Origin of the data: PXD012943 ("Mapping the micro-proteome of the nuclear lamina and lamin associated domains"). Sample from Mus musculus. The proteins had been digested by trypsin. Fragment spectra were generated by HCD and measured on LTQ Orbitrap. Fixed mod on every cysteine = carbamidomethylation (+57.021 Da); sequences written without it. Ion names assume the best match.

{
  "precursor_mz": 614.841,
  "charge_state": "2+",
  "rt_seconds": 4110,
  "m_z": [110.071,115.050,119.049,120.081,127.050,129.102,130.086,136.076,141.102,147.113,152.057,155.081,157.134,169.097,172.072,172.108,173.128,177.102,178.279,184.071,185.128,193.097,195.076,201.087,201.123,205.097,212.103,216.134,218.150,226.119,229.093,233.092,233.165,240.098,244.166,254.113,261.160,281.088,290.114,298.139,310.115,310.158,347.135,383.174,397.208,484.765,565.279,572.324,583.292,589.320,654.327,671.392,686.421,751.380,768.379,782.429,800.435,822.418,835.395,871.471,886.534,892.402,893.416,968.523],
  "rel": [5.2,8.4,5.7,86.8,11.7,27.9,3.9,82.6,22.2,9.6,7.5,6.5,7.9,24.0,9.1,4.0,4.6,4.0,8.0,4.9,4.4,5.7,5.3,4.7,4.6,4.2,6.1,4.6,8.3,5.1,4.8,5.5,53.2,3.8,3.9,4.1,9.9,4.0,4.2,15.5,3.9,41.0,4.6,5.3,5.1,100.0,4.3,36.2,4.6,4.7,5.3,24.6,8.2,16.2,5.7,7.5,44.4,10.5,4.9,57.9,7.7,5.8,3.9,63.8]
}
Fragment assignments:
- y(1) +K, 147.113
- y(2) +A, 218.150
- y(3) +K(+226.08), 572.324
- y(4) +V, 671.392
- y(5) +E, 800.435
- y(6) +A, 871.471
- y(7) +P, 968.523
- y(7)²⁺, 484.765
- b(2) +FL, 261.160
- y(1)-H2O, 129.102
- y(1)-NH3, 130.086
- y(2)-NH3, 201.123
- y(5)-H2O, 782.429
- a(2), 233.165
- internal PA-CO, 141.102
- internal PA, 169.097
- internal AE, 201.087
- internal PAE, 298.139
- internal PAEV, 397.208
- internal EVK(+226.08)-H2O, 565.279
- internal EVK(+226.08), 583.292
- internal AEVK(+226.08), 654.327
- internal PAEVK(+226.08), 751.380
- internal PAEVK(+226.08)A, 822.418
- Imm-F, 120.081
Best candidate: FLPAEVK(+226.08)AK (strong)
Mods: biotinylation on K7
Share of listed intensity explained: 66%
Bond coverage: 7 of 8
Organism: Mus musculus
Residues the ladder does not order: F1-L2